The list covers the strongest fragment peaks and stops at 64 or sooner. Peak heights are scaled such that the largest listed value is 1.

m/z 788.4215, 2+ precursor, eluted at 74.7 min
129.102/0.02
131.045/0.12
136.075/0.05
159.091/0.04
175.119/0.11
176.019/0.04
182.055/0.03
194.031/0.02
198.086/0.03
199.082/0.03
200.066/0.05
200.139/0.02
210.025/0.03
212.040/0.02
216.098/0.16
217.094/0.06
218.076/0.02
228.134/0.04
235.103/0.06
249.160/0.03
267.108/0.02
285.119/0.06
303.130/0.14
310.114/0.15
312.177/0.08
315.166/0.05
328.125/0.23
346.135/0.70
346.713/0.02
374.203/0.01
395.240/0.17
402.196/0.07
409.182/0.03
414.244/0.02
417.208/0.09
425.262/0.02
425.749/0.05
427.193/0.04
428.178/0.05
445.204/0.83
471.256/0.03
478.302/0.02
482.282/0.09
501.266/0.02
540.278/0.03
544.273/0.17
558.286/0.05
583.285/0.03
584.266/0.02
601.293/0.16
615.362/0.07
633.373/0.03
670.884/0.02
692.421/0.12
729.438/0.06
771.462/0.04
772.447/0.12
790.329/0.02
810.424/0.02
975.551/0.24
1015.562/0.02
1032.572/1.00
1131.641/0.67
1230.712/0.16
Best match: (+43.01)-SSQVVGWPPIGLHR, 90%
Mods: carbamylation on the N-terminus
Elemental formula: C71H110N22O19
Theoretical neutral mass: 1574.8318 Da
Precursor mass error: -2.1 ppm
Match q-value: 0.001
Precursor neutral mass: 1574.828 Da
Stretches of unproven order: P9-I10
Peak assignments:
129.102/0.02 ?
131.045/0.12 b(1)
136.075/0.05 ?
159.091/0.04 immonium W
175.119/0.11 y(1)
176.019/0.04 ?
182.055/0.03 ?
194.031/0.02 ?
198.086/0.03 int SQ-H2O
199.082/0.03 ?
200.066/0.05 b(2)-H2O
200.139/0.02 int QV-CO
210.025/0.03 ?
212.040/0.02 ?
216.098/0.16 int SQ
217.094/0.06 ?
218.076/0.02 b(2)
228.134/0.04 int QV
235.103/0.06 ?
249.160/0.03 ?
267.108/0.02 ?
285.119/0.06 ?
303.130/0.14 ?
310.114/0.15 ?
312.177/0.08 y(2)
315.166/0.05 int SQV
328.125/0.23 b(3)-H2O
346.135/0.70 b(3)
346.713/0.02 ?
374.203/0.01 ?
395.240/0.17 y(7)^2+
402.196/0.07 ?
409.182/0.03 ?
414.244/0.02 ?
417.208/0.09 a(4)
425.262/0.02 y(3)
425.749/0.05 ?
427.193/0.04 b(4)-H2O
428.178/0.05 b(4)-NH3
445.204/0.83 b(4)
471.256/0.03 ?
478.302/0.02 int PPIGL
482.282/0.09 y(4)
501.266/0.02 ?
540.278/0.03 ?
544.273/0.17 b(5)
558.286/0.05 ?
583.285/0.03 b(6)-H2O
584.266/0.02 b(6)-NH3
601.293/0.16 b(6)
615.362/0.07 int PPIGLH
633.373/0.03 ?
670.884/0.02 ?
692.421/0.12 y(6)
729.438/0.06 ?
771.462/0.04 ?
772.447/0.12 y(7)-NH3
790.329/0.02 ?
810.424/0.02 ?
975.551/0.24 y(8)
1015.562/0.02 ?
1032.572/1.00 y(9)
1131.641/0.67 y(10)
1230.712/0.16 y(11)

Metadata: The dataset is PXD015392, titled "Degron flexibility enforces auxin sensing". Organism of origin: Arabidopsis thaliana. Cleavage enzyme: trypsin. The instrument was Q Exactive Plus.